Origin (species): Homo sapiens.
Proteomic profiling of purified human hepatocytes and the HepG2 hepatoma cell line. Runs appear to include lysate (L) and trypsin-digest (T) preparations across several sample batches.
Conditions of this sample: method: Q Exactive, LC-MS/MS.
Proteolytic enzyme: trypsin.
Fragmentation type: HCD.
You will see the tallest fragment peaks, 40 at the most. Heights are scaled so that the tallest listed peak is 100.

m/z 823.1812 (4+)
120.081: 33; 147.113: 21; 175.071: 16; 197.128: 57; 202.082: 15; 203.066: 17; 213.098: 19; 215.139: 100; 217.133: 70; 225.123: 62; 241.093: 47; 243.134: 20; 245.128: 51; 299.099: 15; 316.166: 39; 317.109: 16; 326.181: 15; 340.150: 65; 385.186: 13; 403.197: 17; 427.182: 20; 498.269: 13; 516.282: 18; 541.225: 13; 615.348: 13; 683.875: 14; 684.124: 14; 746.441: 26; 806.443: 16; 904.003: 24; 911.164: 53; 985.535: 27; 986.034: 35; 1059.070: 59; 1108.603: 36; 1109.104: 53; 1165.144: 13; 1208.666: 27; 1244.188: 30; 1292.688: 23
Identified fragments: 147.113 -> y1 +K, 746.441 -> y13++, 904.003 -> y15++ +WE, 985.535 -> y16++ +Y, 1059.070 -> y17++ +F, 1108.603 -> y18++ +V, 1165.144 -> y19++ +L, 1208.666 -> y20++ +S, 1244.188 -> y21++ +A, 911.164 -> y23+++ +PF, 243.134 -> b2 +EL, 225.123 -> b2-H2O, 340.150 -> b3-H2O, 427.182 -> b4-H2O, 541.225 -> b5-H2O, 215.139 -> a2, 175.071 -> internal DS-CO, 197.128 -> internal PV, 202.082 -> internal SN, 203.066 -> internal DS, 217.133 -> internal PF-CO, 245.128 -> internal PF, 299.099 -> internal DSN-H2O, 316.166 -> internal PFA, 317.109 -> internal DSN, 403.197 -> internal PFAS, 516.282 -> internal PFASL, 615.348 -> internal PFASLV, 120.081 -> imm F, 986.034 -> y16++ isotope, 1109.104 -> y18++ isotope
Candidate: ELDSNPFASLVFYWEPLNRQVRVEGPVK - high, 90%
Chemical formula: C152H229N39O43
Explained intensity: 86%
Backbone bonds with an ion: 11 of 27
Neutral mass: 3288.696 Da
Order taken from the database: E1-L2, D3-N5, P6-F7, W14-E15, P16-V27